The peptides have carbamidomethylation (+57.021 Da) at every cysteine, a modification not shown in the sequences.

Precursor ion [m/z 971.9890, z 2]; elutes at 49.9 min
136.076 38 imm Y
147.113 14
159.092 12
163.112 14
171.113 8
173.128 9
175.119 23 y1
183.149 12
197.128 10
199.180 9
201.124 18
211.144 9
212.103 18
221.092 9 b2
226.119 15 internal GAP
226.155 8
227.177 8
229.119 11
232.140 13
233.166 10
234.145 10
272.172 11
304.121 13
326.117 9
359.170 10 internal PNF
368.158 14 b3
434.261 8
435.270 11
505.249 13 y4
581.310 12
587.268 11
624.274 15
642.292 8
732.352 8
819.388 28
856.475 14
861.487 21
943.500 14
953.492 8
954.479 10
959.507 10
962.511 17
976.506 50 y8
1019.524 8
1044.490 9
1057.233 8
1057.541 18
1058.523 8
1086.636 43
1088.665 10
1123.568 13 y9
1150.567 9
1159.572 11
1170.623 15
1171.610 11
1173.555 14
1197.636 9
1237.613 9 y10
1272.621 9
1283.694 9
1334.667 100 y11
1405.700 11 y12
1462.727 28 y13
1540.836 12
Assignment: GYFLGAPNFPNFIGCIR (near certain)
Modified residues: only the fixed ones
Elemental formula: C92H131N23O22S
Precursor error: +3.8 ppm
Matched intensity: 35%
Bonds covered: 10 of 16
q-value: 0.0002
Neutral mass: 1941.963 Da

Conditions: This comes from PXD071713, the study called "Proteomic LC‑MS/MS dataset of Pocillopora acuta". The sample comes from Pocillopora acuta. Experimental condition: material: whole larvae (pool of 10); time: stage 4 settler. Protein cleavage by trypsin. The measurements used Q Exactive HF as the mass spectrometer and HCD for fragmentation.